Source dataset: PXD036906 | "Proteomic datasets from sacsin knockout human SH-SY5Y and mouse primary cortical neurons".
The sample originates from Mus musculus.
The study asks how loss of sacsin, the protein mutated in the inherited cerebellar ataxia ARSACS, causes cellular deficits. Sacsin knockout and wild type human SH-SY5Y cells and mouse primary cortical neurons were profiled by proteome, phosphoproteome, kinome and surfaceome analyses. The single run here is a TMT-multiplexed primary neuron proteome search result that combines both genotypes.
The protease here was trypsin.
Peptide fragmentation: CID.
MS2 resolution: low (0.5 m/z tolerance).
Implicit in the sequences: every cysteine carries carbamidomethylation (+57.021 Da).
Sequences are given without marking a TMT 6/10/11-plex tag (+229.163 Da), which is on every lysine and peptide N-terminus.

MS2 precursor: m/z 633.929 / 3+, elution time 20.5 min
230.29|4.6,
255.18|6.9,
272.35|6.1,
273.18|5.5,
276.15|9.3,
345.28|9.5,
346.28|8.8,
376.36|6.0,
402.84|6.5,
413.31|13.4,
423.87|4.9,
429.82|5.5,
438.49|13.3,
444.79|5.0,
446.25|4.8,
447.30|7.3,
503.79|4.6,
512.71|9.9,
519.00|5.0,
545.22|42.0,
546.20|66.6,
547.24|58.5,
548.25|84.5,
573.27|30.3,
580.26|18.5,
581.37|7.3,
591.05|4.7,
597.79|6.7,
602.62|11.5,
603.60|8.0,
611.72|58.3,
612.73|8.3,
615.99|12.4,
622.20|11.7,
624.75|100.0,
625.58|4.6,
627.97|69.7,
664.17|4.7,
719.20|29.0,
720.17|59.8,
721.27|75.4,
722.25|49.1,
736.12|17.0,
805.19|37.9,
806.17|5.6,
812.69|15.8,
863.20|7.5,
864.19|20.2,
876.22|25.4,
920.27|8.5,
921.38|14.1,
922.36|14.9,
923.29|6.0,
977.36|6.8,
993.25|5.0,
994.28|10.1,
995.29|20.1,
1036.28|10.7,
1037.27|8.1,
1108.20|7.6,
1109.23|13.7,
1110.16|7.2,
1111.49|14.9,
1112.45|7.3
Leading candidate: CENGDACQYCHTR
Conf.: 0.99
Chemical formula: C71[13C]4H115N24[15N]O27S3
Monoisotopic mass: 1898.7661 Da
Matched intensity: 34%
Backbone bonds with an ion: 8 of 12
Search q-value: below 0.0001
Stretches of unproven order: C1-D5
Peaks accounted for:
230.29|4.6 ?,
255.18|6.9 ?,
272.35|6.1 ?,
273.18|5.5 ?,
276.15|9.3 y2,
345.28|9.5 ?,
346.28|8.8 ?,
376.36|6.0 ?,
402.84|6.5 ?,
413.31|13.4 y3,
423.87|4.9 ?,
429.82|5.5 ?,
438.49|13.3 b6++,
444.79|5.0 ?,
446.25|4.8 ?,
447.30|7.3 ?,
503.79|4.6 ?,
512.71|9.9 y7++,
519.00|5.0 ?,
545.22|42.0 ?,
546.20|66.6 ?,
547.24|58.5 ?,
548.25|84.5 y8++,
573.27|30.3 y4,
580.26|18.5 ?,
581.37|7.3 ?,
591.05|4.7 ?,
597.79|6.7 ?,
602.62|11.5 ?,
603.60|8.0 ?,
611.72|58.3 ?,
612.73|8.3 ?,
615.99|12.4 b3-NH3,
622.20|11.7 ?,
624.75|100.0 ?,
625.58|4.6 ?,
627.97|69.7 prec-H2O+++,
664.17|4.7 b9++,
719.20|29.0 y5-NH3,
720.17|59.8 ?,
721.27|75.4 ?,
722.25|49.1 ?,
736.12|17.0 y5,
805.19|37.9 b5,
806.17|5.6 b5 isotope,
812.69|15.8 b11++,
863.20|7.5 b12++,
864.19|20.2 y6,
876.22|25.4 b6,
920.27|8.5 ?,
921.38|14.1 ?,
922.36|14.9 ?,
923.29|6.0 ?,
977.36|6.8 ?,
993.25|5.0 ?,
994.28|10.1 ?,
995.29|20.1 ?,
1036.28|10.7 b7,
1037.27|8.1 b7 isotope,
1108.20|7.6 ?,
1109.23|13.7 ?,
1110.16|7.2 ?,
1111.49|14.9 ?,
1112.45|7.3 ?